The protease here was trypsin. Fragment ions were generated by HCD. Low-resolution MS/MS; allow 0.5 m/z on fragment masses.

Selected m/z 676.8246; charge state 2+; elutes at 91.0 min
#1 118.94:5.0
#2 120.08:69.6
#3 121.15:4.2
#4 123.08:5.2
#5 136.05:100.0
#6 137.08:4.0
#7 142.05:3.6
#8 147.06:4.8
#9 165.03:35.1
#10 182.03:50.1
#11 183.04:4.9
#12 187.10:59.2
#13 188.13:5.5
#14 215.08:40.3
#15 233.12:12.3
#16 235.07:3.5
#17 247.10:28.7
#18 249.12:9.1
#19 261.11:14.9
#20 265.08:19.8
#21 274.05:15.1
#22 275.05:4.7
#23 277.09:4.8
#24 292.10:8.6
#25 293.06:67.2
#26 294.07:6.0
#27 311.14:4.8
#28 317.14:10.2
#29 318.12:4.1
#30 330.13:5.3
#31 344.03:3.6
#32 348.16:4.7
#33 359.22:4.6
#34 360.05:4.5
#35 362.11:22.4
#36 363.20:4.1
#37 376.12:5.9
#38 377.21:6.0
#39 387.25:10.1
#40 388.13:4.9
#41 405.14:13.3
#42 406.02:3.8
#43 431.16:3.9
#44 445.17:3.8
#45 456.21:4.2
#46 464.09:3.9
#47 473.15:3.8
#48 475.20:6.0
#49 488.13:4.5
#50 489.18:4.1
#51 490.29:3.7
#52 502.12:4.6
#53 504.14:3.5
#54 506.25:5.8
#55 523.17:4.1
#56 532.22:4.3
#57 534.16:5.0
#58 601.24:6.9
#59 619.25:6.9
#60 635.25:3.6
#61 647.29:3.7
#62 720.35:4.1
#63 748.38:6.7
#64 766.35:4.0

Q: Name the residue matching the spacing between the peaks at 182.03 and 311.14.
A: That is a gap of 129.11, so it matches glutamate (E) (residue mass 129.04).

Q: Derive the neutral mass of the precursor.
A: Mass (neutral) 1351.635 Da, computed as (m/z − 1.00728) × 2.

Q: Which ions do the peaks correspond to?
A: immonium F 120.08, immonium Y 136.05, y1-NH3 165.03, y1 182.03, a2 187.10, b2 215.08, y2-H2O 293.06, y2 311.14, b3-H2O 344.03, b3 362.11, b3 13C 363.20, y3-H2O 456.21, b4 475.20, b5 532.22, b6-H2O 601.24, b6 619.25, b7-H2O 748.38, b7 766.35

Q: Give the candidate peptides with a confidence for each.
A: {"DVFLGSFLYEY": "99%"}

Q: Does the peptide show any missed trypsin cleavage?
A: No missed cleavages.

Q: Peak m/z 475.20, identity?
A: That's b4 at m/z 475.20, in other words the first 4 residues (DVFL), charge 1+.